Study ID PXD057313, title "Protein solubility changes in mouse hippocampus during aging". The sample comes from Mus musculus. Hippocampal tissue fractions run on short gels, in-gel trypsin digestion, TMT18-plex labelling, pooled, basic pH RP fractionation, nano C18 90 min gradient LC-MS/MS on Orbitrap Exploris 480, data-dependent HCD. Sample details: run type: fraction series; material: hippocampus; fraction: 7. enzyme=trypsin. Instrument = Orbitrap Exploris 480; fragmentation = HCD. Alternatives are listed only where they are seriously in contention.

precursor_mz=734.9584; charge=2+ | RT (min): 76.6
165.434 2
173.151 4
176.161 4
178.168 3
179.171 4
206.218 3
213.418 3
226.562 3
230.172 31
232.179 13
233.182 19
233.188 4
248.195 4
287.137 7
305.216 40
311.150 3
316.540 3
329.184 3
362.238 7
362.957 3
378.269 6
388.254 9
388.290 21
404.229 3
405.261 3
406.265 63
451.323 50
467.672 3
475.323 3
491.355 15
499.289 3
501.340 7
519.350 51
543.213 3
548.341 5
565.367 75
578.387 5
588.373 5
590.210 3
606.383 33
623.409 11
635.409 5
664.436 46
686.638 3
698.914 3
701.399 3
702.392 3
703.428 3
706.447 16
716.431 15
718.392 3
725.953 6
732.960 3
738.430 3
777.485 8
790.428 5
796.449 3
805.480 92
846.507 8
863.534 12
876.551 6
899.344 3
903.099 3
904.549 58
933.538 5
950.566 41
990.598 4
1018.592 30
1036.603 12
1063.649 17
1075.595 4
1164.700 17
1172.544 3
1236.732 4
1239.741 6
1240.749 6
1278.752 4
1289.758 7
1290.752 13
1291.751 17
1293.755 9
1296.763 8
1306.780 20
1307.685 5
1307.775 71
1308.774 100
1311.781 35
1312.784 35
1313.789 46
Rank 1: (tmtpro)-TISQAVNK(tmtpro)
Confidence: high, 99%
Monoisotopic mass: 1467.8906 Da
Bond coverage: 6 of 7
Organism: Mus musculus
Precursor neutral mass: 1467.902 Da
Order not fixed by the main ion series: Q4-A5
Marked peaks:
| m/z | ion |
|---|---|
| 451.323 | y1 |
| 565.367 | y2 |
| 664.436 | y3 |
| 863.534 | y5 |
| 950.566 | y6 |
| 1063.649 | y7 |
| 406.265 | b1 |
| 519.350 | b2 |
| 606.383 | b3 |
| 805.480 | b5 |
| 904.549 | b6 |
| 1018.592 | b7 |
| 548.341 | y2-NH3 |
| 846.507 | y5-NH3 |
| 933.538 | y6-NH3 |
| 501.340 | b2-H2O |
| 588.373 | b3-H2O |
| 716.431 | b4-H2O |
| 378.269 | a1 |
| 491.355 | a2 |
| 578.387 | a3 |
| 777.485 | a5 |
| 876.551 | a6 |
| 990.598 | a7 |
| 725.953 | precursor-H2O^2+ |
| 287.137 | int(SQA) |
| 329.184 | int(ISQ) |
| 305.216 | cleaved tag |